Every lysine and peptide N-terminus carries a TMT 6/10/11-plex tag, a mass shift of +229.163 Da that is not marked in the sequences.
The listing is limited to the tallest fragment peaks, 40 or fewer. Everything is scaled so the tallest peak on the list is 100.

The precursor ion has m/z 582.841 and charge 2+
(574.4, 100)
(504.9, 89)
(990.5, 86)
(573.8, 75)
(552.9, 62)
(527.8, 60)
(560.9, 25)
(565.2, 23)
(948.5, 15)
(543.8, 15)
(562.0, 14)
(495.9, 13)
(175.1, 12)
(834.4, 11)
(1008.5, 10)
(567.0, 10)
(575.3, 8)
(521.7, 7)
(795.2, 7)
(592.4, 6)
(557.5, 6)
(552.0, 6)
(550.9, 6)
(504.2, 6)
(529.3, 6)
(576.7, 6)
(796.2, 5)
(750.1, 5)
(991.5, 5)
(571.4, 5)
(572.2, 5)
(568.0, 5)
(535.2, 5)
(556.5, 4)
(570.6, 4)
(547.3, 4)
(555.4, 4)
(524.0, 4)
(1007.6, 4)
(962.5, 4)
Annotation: b6 = 990.5 | parent-H2O++ = 573.8 | b6++ = 495.9 | y1 = 175.1 | y6 or b5 = 834.4 | y4 = 592.4 | b6 isotope = 991.5 | b3-H2O = 555.4 | a6 = 962.5
Sequence: TLEFNRR - 65%; or another sequence or form - 35%
Observed mass: 1163.667 Da

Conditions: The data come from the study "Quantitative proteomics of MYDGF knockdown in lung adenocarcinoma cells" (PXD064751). Sample from Homo sapiens. Proteins were proteolysed with trypsin. Mass spectrometer: Orbitrap Fusion Lumos. Fragmentation method: CID. MS2 resolution: low (0.5 m/z tolerance).